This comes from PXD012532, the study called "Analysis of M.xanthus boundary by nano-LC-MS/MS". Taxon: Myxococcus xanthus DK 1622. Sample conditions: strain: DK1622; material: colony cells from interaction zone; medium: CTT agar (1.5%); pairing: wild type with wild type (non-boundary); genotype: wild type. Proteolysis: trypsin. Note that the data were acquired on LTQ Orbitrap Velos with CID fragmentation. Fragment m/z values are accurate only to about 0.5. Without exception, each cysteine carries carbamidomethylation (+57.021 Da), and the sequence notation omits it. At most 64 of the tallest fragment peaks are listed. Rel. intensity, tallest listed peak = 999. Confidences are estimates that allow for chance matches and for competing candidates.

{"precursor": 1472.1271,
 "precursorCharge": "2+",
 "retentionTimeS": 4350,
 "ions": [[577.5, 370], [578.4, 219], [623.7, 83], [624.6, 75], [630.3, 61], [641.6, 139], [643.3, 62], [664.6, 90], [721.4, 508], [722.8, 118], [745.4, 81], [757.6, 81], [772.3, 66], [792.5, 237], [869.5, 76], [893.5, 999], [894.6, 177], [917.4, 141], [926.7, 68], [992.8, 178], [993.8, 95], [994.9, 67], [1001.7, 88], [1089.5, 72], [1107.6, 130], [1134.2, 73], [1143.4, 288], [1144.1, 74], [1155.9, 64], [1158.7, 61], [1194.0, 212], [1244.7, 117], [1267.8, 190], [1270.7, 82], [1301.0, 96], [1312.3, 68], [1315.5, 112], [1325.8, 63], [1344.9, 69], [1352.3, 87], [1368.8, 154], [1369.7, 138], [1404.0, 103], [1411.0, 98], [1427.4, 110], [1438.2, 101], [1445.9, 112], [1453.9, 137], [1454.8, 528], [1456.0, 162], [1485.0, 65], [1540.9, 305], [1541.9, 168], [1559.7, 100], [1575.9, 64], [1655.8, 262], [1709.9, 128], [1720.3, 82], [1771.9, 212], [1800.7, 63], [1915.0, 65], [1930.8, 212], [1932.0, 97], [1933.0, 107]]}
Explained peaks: 577.5 y5 | 664.6 y6 | 721.4 y7 | 792.5 y8 | 893.5 y9 | 992.8 y10 | 1107.6 y11 | 1267.8 y12 | 1368.8 y13 | 1540.9 y15 | 1655.8 y16 | 1930.8 y18 | 1001.7 y19++ | 1143.4 y22++ | 1301.0 y25++ | 1575.9 b15 | 1089.5 y11-H2O | 1134.2 y22-H2O++ | 641.6 b6-H2O | 1155.9 b11-H2O | 1270.7 b12-H2O | 894.6 y9 isotope | 993.8 y10 isotope | 1369.7 y13 isotope | 1541.9 y15 isotope | 1932.0 y18 isotope
Leading candidate: ELTITTPDAACDDGDTCDVTAGSPTFGR
Reliability: 99%
Could also be: none found
Modifications: only the fixed ones | Molecular formula: C119H187N33O50S2 | Monoisotopic mass: 2942.2546 Da | Precursor error: -5.1 ppm | Backbone bonds with an ion: 15 of 27 | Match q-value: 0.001 | Organism: Myxococcus xanthus | Peptide ends: one end was not made by the enzyme